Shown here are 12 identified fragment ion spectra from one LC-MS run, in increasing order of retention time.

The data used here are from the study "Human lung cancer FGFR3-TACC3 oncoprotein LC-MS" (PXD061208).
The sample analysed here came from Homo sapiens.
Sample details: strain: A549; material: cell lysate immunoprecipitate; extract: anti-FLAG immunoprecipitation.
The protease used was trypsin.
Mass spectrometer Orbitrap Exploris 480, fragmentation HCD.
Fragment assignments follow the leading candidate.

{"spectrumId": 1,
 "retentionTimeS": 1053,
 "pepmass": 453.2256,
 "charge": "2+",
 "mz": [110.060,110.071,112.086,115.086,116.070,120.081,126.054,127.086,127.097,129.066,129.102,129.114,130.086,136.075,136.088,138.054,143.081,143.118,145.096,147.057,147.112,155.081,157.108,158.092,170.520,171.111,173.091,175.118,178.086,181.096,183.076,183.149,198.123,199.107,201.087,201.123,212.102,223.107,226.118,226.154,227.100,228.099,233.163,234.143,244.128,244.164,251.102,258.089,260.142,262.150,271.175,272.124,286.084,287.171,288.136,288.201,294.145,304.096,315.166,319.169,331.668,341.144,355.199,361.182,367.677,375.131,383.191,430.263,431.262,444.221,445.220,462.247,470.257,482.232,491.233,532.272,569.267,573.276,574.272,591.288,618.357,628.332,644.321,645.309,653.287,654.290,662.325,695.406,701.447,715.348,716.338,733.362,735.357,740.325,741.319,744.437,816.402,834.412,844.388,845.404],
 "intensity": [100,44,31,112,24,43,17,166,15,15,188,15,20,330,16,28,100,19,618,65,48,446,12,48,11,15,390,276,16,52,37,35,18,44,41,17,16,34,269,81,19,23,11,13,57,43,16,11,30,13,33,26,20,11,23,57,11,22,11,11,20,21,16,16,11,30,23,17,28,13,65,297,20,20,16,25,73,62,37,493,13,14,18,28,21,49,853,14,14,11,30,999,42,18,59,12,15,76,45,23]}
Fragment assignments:
175.118 y1
288.201 y2
462.247 y3
591.288 y4
662.325 y5
331.668 y5++
733.362 y6
834.412 y7
173.091 b2
244.128 b3
315.166 b4
157.108 y1-H2O
158.092 y1-NH3
271.175 y2-NH3
445.220 y3-NH3
573.276 y4-H2O
644.321 y5-H2O
715.348 y6-H2O
716.338 y6-NH3
816.402 y7-H2O
155.081 b2-H2O
226.118 b3-H2O
145.096 a2
287.171 a4
444.221 p-H2O++
115.086 internal AA-CO
143.081 internal AA
183.076 internal AE-H2O
201.087 internal AE
260.142 internal C[+71.0371]L-CO
272.124 internal AAE
286.084 internal EC[+71.0371]-H2O
288.136 internal C[+71.0371]L
304.096 internal EC[+71.0371]
375.131 internal AEC[+71.0371]
112.086 R-NH3 immonium
129.114 R immonium
Proposed peptide: ATAAEC[+71.0371]LR
Estimated confidence: fairly confident

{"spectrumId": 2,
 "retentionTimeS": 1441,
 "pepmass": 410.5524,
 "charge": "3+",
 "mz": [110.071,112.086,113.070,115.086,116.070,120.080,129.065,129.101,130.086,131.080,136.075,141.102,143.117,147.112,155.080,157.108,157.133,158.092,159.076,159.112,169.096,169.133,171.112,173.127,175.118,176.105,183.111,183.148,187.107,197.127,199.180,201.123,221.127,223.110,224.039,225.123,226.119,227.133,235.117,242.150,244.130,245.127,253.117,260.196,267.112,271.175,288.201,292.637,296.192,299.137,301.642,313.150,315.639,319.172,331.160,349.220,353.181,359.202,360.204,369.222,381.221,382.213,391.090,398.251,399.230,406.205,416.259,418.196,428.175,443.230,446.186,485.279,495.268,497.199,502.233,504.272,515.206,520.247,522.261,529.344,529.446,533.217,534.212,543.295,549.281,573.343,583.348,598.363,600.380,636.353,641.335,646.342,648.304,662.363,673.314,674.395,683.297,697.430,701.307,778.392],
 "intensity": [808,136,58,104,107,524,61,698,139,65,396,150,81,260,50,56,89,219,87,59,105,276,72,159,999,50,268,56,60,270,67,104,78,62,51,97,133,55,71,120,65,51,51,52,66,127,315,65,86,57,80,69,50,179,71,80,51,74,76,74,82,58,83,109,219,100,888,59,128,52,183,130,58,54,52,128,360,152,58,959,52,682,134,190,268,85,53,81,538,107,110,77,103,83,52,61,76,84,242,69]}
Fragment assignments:
175.118 y1
288.201 y2
416.259 y3
529.344 y4
600.380 y5
697.430 y6
349.220 y6++
244.130 b2
331.160 b3
446.186 b4
533.217 b5
267.112 b5++
315.639 b6++
701.307 b7
157.108 y1-H2O
158.092 y1-NH3
271.175 y2-NH3
398.251 y3-H2O
399.230 y3-NH3
583.348 y5-NH3
226.119 b2-H2O
313.150 b3-H2O
428.175 b4-H2O
515.206 b5-H2O
683.297 b7-H2O
673.314 a7
141.102 internal PA-CO
169.096 internal PA
242.150 internal IQ
112.086 R-NH3 immonium
Proposed peptide: DKSDSPAIQLR
Estimated confidence: confident

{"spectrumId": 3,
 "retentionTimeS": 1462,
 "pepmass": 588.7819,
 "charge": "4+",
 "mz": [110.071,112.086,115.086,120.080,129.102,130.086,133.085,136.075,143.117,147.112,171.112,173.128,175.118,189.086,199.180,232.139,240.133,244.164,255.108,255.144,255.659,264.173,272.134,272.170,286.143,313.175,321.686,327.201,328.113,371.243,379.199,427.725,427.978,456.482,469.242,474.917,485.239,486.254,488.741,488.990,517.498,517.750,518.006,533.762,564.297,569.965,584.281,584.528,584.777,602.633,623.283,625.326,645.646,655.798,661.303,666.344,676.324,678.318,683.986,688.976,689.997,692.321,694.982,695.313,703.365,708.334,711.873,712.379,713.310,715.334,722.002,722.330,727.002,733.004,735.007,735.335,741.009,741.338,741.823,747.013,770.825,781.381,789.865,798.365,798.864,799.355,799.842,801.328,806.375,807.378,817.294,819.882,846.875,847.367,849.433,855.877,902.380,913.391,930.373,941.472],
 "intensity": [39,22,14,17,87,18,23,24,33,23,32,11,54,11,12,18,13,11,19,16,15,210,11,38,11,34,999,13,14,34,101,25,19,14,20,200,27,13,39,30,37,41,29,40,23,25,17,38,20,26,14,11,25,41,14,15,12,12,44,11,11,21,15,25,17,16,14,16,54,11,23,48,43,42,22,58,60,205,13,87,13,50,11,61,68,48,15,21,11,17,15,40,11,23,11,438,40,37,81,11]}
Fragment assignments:
175.118 y1
272.170 y2
264.173 y4++
321.686 y5++
379.199 y6++
485.239 y8++
711.873 y12++
474.917 y12+++
569.965 y14+++
517.498 y17++++
747.013 y19+++
171.112 b2
801.328 b7
930.373 b8
692.321 b12++
798.365 b14++
855.877 b15++
913.391 b16++
661.303 b17+++
255.144 y2-NH3
255.659 y4-NH3++
313.175 y5-NH3++
703.365 y12-NH3++
846.875 b15-H2O++
847.367 b15-NH3++
143.117 a2
902.380 a8
584.281 p-H2O++++
584.528 p-NH3++++
272.134 internal DR
328.113 internal PDD
112.086 R-NH3 immonium
517.750 y17++++ 13C
518.006 y17++++ 13C2
584.777 p-NH3++++ 13C
712.379 y12++ 13C
798.864 b14++ 13C
Proposed peptide: LGDDEDREPSLRPDDDRVPR
Estimated confidence: confident

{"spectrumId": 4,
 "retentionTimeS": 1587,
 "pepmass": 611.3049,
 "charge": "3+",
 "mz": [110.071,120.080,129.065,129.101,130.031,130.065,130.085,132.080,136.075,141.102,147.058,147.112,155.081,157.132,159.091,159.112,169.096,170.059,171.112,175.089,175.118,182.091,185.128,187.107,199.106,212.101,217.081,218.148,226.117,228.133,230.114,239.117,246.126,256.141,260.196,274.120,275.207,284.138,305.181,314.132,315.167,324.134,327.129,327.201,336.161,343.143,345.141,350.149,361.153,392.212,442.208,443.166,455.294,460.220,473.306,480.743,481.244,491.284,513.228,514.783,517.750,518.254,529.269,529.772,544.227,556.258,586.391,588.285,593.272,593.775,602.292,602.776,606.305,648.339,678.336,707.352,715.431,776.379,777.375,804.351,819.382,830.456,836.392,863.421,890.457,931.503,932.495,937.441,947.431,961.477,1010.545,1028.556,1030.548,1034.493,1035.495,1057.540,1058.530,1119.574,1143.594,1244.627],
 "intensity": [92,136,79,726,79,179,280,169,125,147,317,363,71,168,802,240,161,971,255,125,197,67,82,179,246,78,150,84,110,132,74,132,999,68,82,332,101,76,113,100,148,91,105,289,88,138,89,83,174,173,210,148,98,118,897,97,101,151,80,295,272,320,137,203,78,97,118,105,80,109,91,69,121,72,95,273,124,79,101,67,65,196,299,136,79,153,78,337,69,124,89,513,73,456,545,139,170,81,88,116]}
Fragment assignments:
147.112 y1
275.207 y2
473.306 y4
586.391 y5
715.431 y6
830.456 y7
931.503 y8
1028.556 y9
514.783 y9++
1143.594 y10
1244.627 y11
274.120 b2
361.153 b3
460.220 b4
804.351 b7
129.101 y1-H2O
130.085 y1-NH3
455.294 y4-H2O
1010.545 y9-H2O
678.336 y12-NH3++
343.143 b3-H2O
442.208 b4-H2O
147.058 a1
246.126 a2
314.132 internal TDP
315.167 internal SVQ
327.129 internal QTD-H2O
327.201 internal PTK
345.141 internal QTD
556.258 internal PTDEI
Proposed peptide: C[+71.0371]VSVQTDPTDEIPTKK
Estimated confidence: fairly confident

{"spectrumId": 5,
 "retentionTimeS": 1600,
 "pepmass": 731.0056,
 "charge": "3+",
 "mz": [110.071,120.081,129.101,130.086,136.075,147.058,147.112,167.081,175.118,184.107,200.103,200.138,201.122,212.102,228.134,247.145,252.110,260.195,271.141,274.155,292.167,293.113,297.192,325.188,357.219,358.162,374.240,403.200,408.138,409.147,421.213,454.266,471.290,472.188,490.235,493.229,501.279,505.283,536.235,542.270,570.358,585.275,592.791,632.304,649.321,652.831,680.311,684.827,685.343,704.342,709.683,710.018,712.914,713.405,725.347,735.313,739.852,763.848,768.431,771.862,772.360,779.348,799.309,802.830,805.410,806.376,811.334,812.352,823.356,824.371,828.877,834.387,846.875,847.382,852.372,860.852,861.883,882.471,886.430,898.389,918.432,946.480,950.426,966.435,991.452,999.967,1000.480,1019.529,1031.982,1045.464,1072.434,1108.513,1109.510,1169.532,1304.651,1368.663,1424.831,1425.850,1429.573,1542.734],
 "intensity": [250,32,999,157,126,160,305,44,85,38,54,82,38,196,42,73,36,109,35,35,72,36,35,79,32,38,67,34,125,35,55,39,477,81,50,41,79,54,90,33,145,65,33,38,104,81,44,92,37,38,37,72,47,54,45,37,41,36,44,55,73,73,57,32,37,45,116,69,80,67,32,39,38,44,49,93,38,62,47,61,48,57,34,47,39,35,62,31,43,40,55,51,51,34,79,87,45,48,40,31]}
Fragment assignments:
147.112 y1
260.195 y2
374.240 y3
471.290 y4
570.358 y5
946.480 y8
542.270 y9++
592.791 y10++
1368.663 y12
684.827 y12++
1542.734 y13
771.862 y13++
950.426 y16++
1031.982 y17++
292.167 b2
421.213 b3
536.235 b4
649.321 b5
823.356 b6
1108.513 b9
680.311 b11++
811.334 b13++
860.852 b14++
966.435 b16++
129.101 y1-H2O
130.086 y1-NH3
357.219 y3-NH3
454.266 y4-NH3
768.431 y7-CH4SO
882.471 y8-CH4SO
1019.529 y9-CH4SO
652.831 y12-CH4SO++
918.432 y16-CH4SO++
999.967 y17-CH4SO++
274.155 b2-H2O
403.200 b3-H2O
632.304 b5-NH3
802.830 b13-NH3++
852.372 b14-NH3++
709.683 p-CH4SO+++
725.347 p-NH3+++
184.107 internal PN-CO
200.138 internal NI-CO
212.102 internal PN
228.134 internal NI
252.110 internal HN
293.113 internal YE
325.188 internal PNI
358.162 internal EDI
408.138 internal YED
110.071 H immonium
136.075 Y immonium
710.018 p-CH4SO+++ 13C
772.360 y13++ 13C
1109.510 b9 13C
Proposed peptide: KYEDIC[+71.0371]PSTHNM[+15.9949]DVPNIK
Estimated confidence: fairly confident

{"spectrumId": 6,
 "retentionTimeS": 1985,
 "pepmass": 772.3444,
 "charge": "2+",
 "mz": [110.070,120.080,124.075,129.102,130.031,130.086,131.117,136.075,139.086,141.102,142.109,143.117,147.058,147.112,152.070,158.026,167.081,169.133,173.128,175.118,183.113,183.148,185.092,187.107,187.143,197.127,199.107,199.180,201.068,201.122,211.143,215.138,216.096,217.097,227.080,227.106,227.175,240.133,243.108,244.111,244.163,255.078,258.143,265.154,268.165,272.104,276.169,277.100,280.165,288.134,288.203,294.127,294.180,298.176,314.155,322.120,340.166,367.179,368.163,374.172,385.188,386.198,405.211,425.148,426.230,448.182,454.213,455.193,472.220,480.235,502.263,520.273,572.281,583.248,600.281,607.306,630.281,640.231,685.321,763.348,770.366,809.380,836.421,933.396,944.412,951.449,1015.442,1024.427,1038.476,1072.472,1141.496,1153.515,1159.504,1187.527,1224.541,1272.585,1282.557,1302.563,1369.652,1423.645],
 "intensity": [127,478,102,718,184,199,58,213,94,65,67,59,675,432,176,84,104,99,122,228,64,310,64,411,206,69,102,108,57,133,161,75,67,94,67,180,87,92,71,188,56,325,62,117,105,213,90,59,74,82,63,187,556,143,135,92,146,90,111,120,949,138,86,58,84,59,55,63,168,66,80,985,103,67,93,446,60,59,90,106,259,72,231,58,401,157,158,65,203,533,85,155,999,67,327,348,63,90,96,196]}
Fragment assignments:
147.112 y1
294.180 y2
520.273 y4
607.306 y5
770.366 y6
944.412 y7
1015.442 y8
1072.472 y9
1159.504 y10
1272.585 y11
685.321 y12++
272.104 b2
385.188 b3
472.220 b4
600.281 b6
129.102 y1-H2O
130.086 y1-NH3
276.169 y2-H2O
405.211 y3-H2O
502.263 y4-H2O
1141.496 y10-H2O
367.179 b3-H2O
454.213 b4-H2O
147.058 a1
244.111 a2
572.281 a6
167.081 internal SP-H2O
173.128 internal LS-CO
183.113 internal LS-H2O
183.148 internal PL-CO
185.092 internal SP
201.122 internal LS
211.143 internal PL
216.096 internal SGA
240.133 internal LSG-H2O
258.143 internal LSG
280.165 internal PLS-H2O
298.176 internal PLS
374.172 internal PEF
425.148 internal C[+71.0371]YS
426.230 internal PLSGA
120.080 F immonium
136.075 Y immonium
Proposed peptide: C[+71.0371]PLSGAC[+71.0371]YSPEFK
Estimated confidence: fairly confident

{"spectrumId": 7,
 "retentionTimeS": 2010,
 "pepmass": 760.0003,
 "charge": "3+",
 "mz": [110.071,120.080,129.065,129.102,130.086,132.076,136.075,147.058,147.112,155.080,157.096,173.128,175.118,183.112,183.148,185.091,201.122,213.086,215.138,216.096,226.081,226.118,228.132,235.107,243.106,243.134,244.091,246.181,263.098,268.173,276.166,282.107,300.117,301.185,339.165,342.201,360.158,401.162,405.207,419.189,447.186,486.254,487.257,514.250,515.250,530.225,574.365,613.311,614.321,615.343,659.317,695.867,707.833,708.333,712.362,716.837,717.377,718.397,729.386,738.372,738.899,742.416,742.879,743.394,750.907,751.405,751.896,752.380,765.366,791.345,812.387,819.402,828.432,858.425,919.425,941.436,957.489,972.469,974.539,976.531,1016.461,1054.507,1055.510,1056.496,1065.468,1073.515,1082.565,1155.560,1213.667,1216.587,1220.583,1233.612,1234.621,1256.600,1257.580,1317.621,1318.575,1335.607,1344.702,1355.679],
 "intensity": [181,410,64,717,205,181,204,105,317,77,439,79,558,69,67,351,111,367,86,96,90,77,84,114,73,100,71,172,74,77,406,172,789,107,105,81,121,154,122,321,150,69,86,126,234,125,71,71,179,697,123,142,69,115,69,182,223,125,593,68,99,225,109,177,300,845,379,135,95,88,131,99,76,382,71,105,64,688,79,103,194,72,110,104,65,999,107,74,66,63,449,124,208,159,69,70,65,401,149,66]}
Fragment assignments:
147.112 y1
246.181 y2
812.387 y7
941.436 y8
1054.507 y9
1155.560 y10
1256.600 y11
1355.679 y12
765.366 y13++
243.106 b2
129.102 y1-H2O
130.086 y1-NH3
226.081 b2-NH3
110.071 H immonium
120.080 F immonium
Proposed peptide: NQDDFEC[+71.0371]VTTLEGHENEVK
Estimated confidence: fairly confident

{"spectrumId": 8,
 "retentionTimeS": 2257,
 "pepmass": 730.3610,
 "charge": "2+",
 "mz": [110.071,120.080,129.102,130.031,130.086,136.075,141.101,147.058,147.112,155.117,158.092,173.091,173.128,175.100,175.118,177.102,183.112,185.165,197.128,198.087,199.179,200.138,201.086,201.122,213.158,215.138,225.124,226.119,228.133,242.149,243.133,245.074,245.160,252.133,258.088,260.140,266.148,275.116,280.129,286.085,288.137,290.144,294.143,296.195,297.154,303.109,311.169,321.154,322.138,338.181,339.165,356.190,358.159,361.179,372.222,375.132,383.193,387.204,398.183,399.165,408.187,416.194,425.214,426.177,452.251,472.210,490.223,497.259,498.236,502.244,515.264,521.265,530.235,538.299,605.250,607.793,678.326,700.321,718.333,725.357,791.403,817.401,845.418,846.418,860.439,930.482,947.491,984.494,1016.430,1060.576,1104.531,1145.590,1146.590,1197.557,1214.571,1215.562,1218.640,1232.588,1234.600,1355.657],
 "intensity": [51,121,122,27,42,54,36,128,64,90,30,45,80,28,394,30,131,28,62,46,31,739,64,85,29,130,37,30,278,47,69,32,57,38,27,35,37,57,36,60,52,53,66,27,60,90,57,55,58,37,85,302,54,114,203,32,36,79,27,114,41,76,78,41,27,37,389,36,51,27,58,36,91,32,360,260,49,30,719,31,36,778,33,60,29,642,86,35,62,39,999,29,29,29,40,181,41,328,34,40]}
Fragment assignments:
175.118 y1
290.144 y2
361.179 y3
490.223 y4
605.250 y5
718.333 y6
817.401 y7
930.482 y8
1104.531 y9
1232.588 y10
228.133 b2
356.190 b3
530.235 b4
158.092 y1-NH3
472.210 y4-H2O
700.321 y6-H2O
1214.571 y10-H2O
1215.562 y10-NH3
607.793 y10-H2O++
338.181 b3-H2O
339.165 b3-NH3
725.357 b6-NH3
200.138 a2
502.244 a4
173.091 internal EA-CO
185.165 internal LV-CO
201.086 internal EA
213.158 internal LV
242.149 internal LQ
245.074 internal DE
260.140 internal C[+71.0371]L-CO
275.116 internal QC[+71.0371]-CO
288.137 internal C[+71.0371]L
303.109 internal QC[+71.0371]
358.159 internal IDE
387.204 internal C[+71.0371]LV
416.194 internal LQC[+71.0371]
515.264 internal QC[+71.0371]LV
Proposed peptide: NLQC[+71.0371]LVIDEADR
Estimated confidence: fairly confident

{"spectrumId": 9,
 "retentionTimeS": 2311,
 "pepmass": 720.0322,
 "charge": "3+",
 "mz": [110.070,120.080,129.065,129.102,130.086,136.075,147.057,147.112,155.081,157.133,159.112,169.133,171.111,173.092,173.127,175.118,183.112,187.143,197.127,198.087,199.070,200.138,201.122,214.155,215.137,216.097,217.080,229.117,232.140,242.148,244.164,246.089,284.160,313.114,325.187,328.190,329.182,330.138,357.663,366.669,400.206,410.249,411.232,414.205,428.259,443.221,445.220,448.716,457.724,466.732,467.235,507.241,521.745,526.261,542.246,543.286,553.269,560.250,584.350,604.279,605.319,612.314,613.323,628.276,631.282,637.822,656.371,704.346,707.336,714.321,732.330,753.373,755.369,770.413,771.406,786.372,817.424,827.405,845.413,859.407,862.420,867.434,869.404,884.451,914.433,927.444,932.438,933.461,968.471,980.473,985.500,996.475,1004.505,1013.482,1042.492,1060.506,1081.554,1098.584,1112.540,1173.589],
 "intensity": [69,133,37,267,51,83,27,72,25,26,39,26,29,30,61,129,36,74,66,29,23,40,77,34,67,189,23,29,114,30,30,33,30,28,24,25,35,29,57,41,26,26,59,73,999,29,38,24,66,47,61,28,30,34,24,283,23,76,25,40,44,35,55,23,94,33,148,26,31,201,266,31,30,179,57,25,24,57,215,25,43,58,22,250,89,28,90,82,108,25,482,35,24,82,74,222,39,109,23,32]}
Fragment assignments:
175.118 y1
232.140 y2
428.259 y4
543.286 y5
656.371 y6
770.413 y7
884.451 y8
985.500 y9
1098.584 y10
200.138 b2
445.220 b4
560.250 b5
631.282 b6
732.330 b7
366.669 b7++
845.413 b8
932.438 b9
466.732 b9++
1060.506 b10
1173.589 b11
637.822 b12++
410.249 y4-H2O
411.232 y4-NH3
526.261 y5-NH3
867.434 y8-NH3
968.471 y9-NH3
1081.554 y10-NH3
183.112 b2-NH3
714.321 b7-H2O
357.663 b7-H2O++
827.405 b8-H2O
414.205 b8-H2O++
457.724 b9-H2O++
1042.492 b10-H2O
521.745 b10-H2O++
817.424 a8
155.081 internal AT-H2O
169.133 internal PV-CO
173.092 internal AT
173.127 internal LS-CO
187.143 internal TL-CO
197.127 internal PV
198.087 internal SQ-H2O
201.122 internal LS
214.155 internal QI-CO
215.137 internal TL
216.097 internal SQ
229.117 internal ID
242.148 internal QI
246.089 internal AC[+71.0371]
329.182 internal LSQ
330.138 internal TNN
443.221 internal ITNN
Proposed peptide: KAC[+71.0371]ADATLSQITNNIDPVGR
Estimated confidence: fairly confident

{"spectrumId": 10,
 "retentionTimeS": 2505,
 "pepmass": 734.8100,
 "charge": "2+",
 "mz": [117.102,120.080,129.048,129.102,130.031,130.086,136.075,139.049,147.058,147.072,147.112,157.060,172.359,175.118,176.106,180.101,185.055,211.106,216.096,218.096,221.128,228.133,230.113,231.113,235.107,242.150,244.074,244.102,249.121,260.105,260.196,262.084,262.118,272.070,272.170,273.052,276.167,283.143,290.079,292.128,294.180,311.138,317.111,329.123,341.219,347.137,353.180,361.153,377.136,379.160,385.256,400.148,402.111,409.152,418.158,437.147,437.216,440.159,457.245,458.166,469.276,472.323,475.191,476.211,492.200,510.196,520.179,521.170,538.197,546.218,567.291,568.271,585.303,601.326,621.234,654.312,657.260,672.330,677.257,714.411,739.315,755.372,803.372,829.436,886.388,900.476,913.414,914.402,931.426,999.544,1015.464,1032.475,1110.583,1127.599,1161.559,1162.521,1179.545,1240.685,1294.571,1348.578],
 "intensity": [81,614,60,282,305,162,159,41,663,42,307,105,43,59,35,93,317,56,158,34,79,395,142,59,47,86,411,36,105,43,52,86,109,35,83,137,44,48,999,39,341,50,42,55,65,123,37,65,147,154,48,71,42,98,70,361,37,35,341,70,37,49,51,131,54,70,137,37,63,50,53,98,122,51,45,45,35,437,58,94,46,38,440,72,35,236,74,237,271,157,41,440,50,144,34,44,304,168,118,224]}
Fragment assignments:
147.112 y1
294.180 y2
457.245 y3
585.303 y4
672.330 y5
803.372 y6
931.426 y7
1032.475 y8
1179.545 y9
1294.571 y10
290.079 b2
437.147 b3
538.197 b4
129.102 y1-H2O
130.086 y1-NH3
276.167 y2-H2O
567.291 y4-H2O
568.271 y4-NH3
913.414 y7-H2O
914.402 y7-NH3
1162.521 y9-NH3
272.070 b2-H2O
520.179 b4-H2O
147.058 a1
262.084 a2
409.152 a3
510.196 a4
216.096 internal SQ
221.128 internal FT-CO
230.113 internal TQ
231.113 internal FT-H2O
249.121 internal FT
260.105 internal QM
283.143 internal YF-CO
292.128 internal QY
311.138 internal YF
329.123 internal QMS-H2O
347.137 internal QMS
361.153 internal TQM
379.160 internal SQY
475.191 internal QMSQ
120.080 F immonium
136.075 Y immonium
Proposed peptide: C[+71.0371]DFTQMSQYFK
Estimated confidence: fairly confident

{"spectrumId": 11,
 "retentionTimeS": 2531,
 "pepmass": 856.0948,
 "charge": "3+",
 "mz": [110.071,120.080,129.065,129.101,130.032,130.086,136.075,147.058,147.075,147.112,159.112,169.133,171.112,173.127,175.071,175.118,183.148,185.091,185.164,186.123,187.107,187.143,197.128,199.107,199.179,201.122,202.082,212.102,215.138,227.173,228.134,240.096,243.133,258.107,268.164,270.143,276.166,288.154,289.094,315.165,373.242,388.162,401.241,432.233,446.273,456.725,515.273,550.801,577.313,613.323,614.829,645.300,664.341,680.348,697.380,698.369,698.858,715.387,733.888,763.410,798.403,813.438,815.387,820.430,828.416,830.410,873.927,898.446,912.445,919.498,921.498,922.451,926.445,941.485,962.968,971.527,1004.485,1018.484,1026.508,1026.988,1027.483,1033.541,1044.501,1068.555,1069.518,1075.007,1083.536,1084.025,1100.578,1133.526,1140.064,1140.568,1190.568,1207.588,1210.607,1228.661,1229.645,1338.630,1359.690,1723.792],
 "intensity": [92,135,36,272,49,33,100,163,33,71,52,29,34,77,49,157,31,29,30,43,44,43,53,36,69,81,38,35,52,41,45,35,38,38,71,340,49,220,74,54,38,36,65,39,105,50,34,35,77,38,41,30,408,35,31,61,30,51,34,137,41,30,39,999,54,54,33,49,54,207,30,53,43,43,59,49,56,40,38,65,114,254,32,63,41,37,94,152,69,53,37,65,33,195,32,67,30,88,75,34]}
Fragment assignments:
175.118 y1
276.166 y2
446.273 y4
577.313 y5
664.341 y6
763.410 y7
820.430 y8
919.498 y9
1033.541 y10
1207.588 y11
1338.630 y12
1723.792 y15
926.445 y16++
1026.508 y18++
1083.536 y19++
1140.064 y20++
175.071 b2
288.154 b3
401.241 b4
715.387 b7
1100.578 b10
550.801 b10++
1228.661 b11
614.829 b11++
1359.690 b12
680.348 b12++
873.927 b15++
186.123 y3-H2O++
1190.568 y11-NH3
1075.007 y19-NH3++
270.143 b3-H2O
697.380 b7-H2O
698.369 b7-NH3
815.387 b14-H2O++
147.075 a2
373.242 a4
159.112 internal VS-CO
171.112 internal GL
173.127 internal SI-CO
187.107 internal VS
187.143 internal LT-CO
197.128 internal LT-H2O
199.179 internal II-CO
201.122 internal SI
202.082 internal NS
215.138 internal LT
227.173 internal II
228.134 internal IN
240.096 internal QE-H2O
258.107 internal QE
289.094 internal C[+71.0371]N
315.165 internal INS
388.162 internal C[+71.0371]NV
1140.568 y20++ 13C
Proposed peptide: SSIINSLKQEQMC[+71.0371]NVGVSMGLTR
Estimated confidence: fairly confident

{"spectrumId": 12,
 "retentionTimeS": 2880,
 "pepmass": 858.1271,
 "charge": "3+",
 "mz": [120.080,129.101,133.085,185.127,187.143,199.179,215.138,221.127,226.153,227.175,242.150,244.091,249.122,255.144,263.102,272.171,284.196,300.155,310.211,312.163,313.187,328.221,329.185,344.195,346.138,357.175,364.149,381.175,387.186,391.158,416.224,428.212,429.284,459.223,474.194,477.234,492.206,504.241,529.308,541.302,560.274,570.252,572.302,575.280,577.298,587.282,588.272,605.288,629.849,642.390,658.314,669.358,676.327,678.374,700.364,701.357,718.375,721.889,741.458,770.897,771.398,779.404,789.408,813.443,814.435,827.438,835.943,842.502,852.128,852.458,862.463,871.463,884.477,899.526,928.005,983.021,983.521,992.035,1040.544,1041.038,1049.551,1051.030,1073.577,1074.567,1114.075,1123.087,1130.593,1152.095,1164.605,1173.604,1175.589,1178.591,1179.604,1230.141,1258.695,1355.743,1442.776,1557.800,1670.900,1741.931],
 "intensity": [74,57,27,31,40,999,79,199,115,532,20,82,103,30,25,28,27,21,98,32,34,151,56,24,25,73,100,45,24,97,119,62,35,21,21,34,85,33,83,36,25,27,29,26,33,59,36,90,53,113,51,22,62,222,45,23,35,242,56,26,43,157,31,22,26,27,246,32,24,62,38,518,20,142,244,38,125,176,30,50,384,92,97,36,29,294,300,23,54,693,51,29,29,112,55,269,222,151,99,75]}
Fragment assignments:
272.171 y2
416.224 y4
529.308 y5
642.390 y6
741.458 y7
842.502 y8
899.526 y9
1073.577 y10
1258.695 y12
629.849 y12++
1355.743 y13
678.374 y13++
1557.800 y15
779.404 y15++
835.943 y16++
1741.931 y17
871.463 y17++
928.005 y18++
992.035 y19++
1049.551 y20++
1123.087 y21++
1173.604 y22++
1230.141 y23++
227.175 b2
328.221 b3
718.375 b6
1130.593 b10
1442.776 b13
721.889 b13++
255.144 y2-NH3
312.163 y3-NH3
313.187 y6-NH3++
770.897 y15-NH3++
827.438 y16-NH3++
862.463 y17-H2O++
983.021 y19-H2O++
983.521 y19-NH3++
1040.544 y20-H2O++
1041.038 y20-NH3++
1164.605 y22-H2O++
310.211 b3-H2O
572.302 b5-H2O
700.364 b6-H2O
813.443 b7-H2O
814.435 b7-NH3
884.477 b8-H2O
1114.075 b21-NH3++
199.179 a2
852.128 p-H2O+++
852.458 p-NH3+++
185.127 internal LA
187.143 internal LT-CO
215.138 internal LT
221.127 internal TF-CO
226.153 internal PK
242.150 internal QL
244.091 internal DQ
249.122 internal TF
263.102 internal FD
300.155 internal ALD
346.138 internal TFD-H2O
357.175 internal DQL
364.149 internal TFD
387.186 internal ALDS
391.158 internal FDQ
428.212 internal DQLA
477.234 internal LTFD
492.206 internal TFDQ
504.241 internal FDQL
120.080 F immonium
771.398 y15-NH3++ 13C
Proposed peptide: ILTFDQLALDSPKGC[+71.0371]GTVLLSGPR
Estimated confidence: fairly confident